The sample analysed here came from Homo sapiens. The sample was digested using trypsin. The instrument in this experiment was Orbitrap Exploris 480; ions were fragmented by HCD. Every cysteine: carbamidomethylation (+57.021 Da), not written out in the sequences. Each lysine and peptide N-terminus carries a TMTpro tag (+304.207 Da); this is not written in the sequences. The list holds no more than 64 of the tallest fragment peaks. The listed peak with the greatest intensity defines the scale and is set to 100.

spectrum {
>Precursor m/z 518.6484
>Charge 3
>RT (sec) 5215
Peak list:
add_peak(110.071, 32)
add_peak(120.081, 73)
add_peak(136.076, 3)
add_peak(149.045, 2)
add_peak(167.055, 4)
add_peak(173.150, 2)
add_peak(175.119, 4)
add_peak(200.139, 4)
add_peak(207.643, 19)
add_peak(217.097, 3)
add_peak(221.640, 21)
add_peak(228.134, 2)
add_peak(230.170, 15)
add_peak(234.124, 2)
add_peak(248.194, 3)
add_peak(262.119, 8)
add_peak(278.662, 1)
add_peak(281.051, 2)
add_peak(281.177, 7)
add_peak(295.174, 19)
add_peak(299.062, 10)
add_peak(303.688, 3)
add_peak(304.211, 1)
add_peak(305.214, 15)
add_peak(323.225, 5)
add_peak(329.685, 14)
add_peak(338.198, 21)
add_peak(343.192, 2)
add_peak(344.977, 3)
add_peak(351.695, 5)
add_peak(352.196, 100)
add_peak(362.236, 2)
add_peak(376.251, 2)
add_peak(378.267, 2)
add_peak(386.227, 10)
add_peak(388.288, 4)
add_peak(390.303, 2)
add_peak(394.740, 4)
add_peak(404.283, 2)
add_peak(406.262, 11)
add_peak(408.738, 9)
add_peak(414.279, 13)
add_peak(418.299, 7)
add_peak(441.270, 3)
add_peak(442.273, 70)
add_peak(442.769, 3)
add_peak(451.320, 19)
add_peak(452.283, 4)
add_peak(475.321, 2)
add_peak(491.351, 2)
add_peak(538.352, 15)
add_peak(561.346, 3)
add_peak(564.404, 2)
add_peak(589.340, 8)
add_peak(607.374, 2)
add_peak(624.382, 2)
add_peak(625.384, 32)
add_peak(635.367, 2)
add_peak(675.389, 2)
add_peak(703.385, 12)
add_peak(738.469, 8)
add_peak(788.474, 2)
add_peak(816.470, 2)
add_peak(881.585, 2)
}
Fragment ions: 451.320 [y1 +K], 538.352 [y2 +S], 625.384 [y3 +S], 738.469 [y4 +L], 442.273 [b1 +H], 221.640 [b1++], 589.340 [b2 +F], 295.174 [b2++], 703.385 [b3 +N], 352.196 [b3++], 816.470 [b4 +L], 408.738 [b4++], 607.374 [y3-H2O], 343.192 [b3-H2O++], 414.279 [a1], 561.346 [a2], 675.389 [a3], 788.474 [a4], 200.139 [int NL-CO], 228.134 [int NL], 234.124 [int FN-CO], 262.119 [int FN], 110.071 [imm. H], 120.081 [imm. F], 305.214 [intact tag]
Match: HFNLLSSK
Certainty: very strong, 99%
Theoretical neutral mass: 1552.9223 Da; Explained intensity: 71%; Backbone bonds with an ion: 7 of 7; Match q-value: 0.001; Protein: Protein HTATIP2 (HTATIP2, Q9BUP3); Position in protein: 126-133; Protein's organism: Homo sapiens; Precursor neutral mass: 1552.923 Da; Order not shown by the fragments: none